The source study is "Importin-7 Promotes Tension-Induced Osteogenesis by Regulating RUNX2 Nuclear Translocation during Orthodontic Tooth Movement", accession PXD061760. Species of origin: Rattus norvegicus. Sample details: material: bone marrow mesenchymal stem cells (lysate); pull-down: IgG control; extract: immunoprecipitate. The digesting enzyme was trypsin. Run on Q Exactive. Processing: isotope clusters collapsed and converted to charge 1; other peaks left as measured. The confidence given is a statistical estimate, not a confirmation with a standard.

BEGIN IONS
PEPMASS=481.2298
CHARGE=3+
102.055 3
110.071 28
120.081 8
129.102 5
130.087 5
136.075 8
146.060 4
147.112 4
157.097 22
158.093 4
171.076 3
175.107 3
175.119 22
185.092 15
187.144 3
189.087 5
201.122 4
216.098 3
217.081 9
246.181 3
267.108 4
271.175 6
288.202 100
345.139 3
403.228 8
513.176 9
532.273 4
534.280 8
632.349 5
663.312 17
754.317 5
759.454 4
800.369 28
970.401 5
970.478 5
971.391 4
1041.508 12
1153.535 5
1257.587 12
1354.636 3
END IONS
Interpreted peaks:
  102.055 E immonium
  110.071 H immonium
  157.097 a2
  158.093 y1-NH3
  175.119 y1
  185.092 b2
  189.087 int. SE-CO
  217.081 int. SE
  267.108 int. HE
  271.175 y2-NH3
  288.202 y2
  345.139 int. SEAG
  403.228 y3
  513.176 int. HEMD
  663.312 y5
  800.369 y6
  970.478 y8
  1041.508 y9
  1153.535 y10-NH3
  1257.587 y11
  1354.636 y12
Peptide candidates:
1) SPSEAGLHEMDIR	very high
Chemical formula: C59H96N18O22S; Precursor mass error: +0.6 ppm; Share of listed intensity explained: 78%; Protein match: Filamin A (Flna, A0A8I5ZV49); Position in protein: 1833-1845; Specificity: one end was not made by the enzyme; Order not shown by the fragments: S3-E4, G6-L7, E9-M10